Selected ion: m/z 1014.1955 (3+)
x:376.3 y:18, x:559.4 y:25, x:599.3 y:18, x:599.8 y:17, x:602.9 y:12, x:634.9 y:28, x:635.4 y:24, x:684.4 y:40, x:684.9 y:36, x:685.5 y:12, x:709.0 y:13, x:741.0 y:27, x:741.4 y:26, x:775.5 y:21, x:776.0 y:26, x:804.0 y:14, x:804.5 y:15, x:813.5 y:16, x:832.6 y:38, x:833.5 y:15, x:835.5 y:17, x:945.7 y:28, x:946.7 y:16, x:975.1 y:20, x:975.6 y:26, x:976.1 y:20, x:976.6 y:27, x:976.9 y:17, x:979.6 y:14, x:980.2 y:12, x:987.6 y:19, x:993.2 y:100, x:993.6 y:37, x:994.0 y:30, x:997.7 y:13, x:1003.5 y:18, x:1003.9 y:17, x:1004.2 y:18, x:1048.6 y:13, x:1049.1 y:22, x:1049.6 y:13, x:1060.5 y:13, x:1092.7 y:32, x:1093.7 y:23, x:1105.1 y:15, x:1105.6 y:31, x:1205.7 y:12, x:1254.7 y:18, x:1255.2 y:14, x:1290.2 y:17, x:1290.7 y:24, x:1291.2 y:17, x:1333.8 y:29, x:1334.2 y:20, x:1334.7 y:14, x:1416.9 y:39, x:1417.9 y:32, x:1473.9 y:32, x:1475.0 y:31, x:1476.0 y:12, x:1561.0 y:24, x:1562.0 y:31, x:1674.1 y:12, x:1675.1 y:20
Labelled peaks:
y1: 376.3
y5: 832.6
y6: 945.7
y7: 1092.7
y8: 1205.7
y10: 1416.9
y10++: 709.0
y11: 1473.9
y12: 1561.0
y13: 1674.1
b3: 559.4
b5: 835.5
b7: 1060.5
b8++: 599.3
b9++: 634.9
b10++: 684.4
b11++: 741.0
b16++: 975.1
b17++: 1048.6
b18++: 1105.1
b12-H2O++: 775.5
b13-H2O++: 804.0
y5 iso1: 833.5
y6 iso1: 946.7
y7 iso1: 1093.7
y10 iso1: 1417.9
y11 iso1: 1475.0
Leading candidate: [TMT6plex]-VDDEM[Oxidation]PQHAVLSGPNLFINN[Deamidated]LNK[TMT6plex] - weak, 50%; [TMT6plex]-VDDEM[Oxidation]PQHAVLSGPNLFINNLN[Deamidated]K[TMT6plex] - very weak, 30%; [TMT6plex]-VDDEM[Oxidation]PQHAVLSGPNLFIN[Deamidated]NLNK[TMT6plex] - very weak, 15%
Measured neutral mass: 3039.565 Da

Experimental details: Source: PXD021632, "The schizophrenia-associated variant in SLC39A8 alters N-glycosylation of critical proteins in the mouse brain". Sample details: organism: Mus musculus; material: cerebral cortex; time: adult; extract: N-glycopeptides (HILIC and multi-lectin enrichment, PNGase F deglycosylated); fraction: 11. The protease used was trypsin. Acquisition: CID on Orbitrap Fusion Lumos. Fragment tolerance: 0.5 m/z.